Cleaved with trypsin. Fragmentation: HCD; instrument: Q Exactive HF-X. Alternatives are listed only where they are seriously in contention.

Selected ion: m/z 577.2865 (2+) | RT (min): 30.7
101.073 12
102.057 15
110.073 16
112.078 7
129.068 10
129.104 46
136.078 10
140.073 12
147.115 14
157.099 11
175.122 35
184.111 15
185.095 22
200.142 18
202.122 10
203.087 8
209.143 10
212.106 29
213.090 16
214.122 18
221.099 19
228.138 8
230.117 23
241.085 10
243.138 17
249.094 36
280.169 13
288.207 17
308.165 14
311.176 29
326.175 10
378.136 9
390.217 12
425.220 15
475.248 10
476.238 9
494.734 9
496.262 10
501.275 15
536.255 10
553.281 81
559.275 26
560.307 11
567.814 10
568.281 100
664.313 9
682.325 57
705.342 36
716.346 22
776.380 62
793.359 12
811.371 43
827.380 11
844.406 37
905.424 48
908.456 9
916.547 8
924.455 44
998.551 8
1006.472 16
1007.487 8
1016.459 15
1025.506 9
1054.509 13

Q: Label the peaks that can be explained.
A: {"175.122": "y1", "425.220": "y3", "496.262": "y4", "553.281": "y5", "682.325": "y6", "811.371": "y7", "924.455": "y8", "1025.506": "y9", "230.117": "b2", "536.255": "y5-NH3", "664.313": "y6-H2O", "793.359": "y7-H2O", "1007.487": "y9-H2O", "212.106": "b2-H2O", "213.090": "b2-NH3", "326.175": "b3-NH3", "101.073": "a1", "202.122": "a2", "568.281": "precursor-H2O(2+)", "129.068": "internal-GA", "243.138": "internal-LE", "102.057": "imm E", "136.078": "imm Y"}

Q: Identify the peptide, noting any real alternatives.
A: QTLEEGASYR 0.99

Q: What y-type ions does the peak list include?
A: y1, y3, y4, y5, y6, y7, y8 and y9.